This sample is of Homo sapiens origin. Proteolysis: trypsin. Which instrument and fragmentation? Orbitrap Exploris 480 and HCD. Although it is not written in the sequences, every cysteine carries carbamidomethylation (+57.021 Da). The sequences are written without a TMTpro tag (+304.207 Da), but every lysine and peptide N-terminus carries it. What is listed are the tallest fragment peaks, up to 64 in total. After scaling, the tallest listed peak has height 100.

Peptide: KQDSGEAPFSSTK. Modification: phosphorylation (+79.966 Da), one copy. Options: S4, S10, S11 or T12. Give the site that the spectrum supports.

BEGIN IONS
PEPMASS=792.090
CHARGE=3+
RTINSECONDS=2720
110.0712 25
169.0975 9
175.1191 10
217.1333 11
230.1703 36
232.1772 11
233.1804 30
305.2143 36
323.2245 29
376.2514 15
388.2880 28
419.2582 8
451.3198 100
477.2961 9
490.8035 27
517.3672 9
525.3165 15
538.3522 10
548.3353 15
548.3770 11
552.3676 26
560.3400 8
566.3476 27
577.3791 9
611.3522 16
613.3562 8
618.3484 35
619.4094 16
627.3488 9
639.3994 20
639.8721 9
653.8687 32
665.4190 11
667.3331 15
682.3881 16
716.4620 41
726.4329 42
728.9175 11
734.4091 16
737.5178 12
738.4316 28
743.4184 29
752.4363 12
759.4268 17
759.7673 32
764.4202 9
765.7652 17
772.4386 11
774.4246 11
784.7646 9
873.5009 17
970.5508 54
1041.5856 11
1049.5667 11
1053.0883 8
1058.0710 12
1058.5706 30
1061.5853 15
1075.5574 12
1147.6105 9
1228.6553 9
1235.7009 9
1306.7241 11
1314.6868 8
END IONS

Result: site S4, KQDS[+79.9663]GEAPFSSTK. ion(s): y4 at 726.4329, y5 at 873.5009 and y6 at 970.5508 | fits: S4 | does not fit: S10. It is S4, and not S11, that fits y3 at 639.3994, y4 at 726.4329 and y6 at 970.5508. Judged by y2 at 552.3676, y4 at 726.4329 and y6 at 970.5508, the fit is to S4 and not to T12.

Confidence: confident, 99%
Explained peaks: 451.32 = y1; 552.37 = y2; 639.40 = y3; 726.43 = y4; 873.50 = y5; 970.55 = y6; 1041.59 = y7; 737.52 = b1; 490.80 = b3 2+; 1147.61 = b4; 667.33 = b6 2+; 525.32 = b4-H3PO4 2+; 1235.70 = b6-H3PO4; 618.35 = b6-H3PO4 2+; 1306.72 = b7-H3PO4; 653.87 = b7-H3PO4 2+; 759.43 = p-H3PO4 3+; 305.21 = tag ion; 759.77 = p-H3PO4 3+ isotope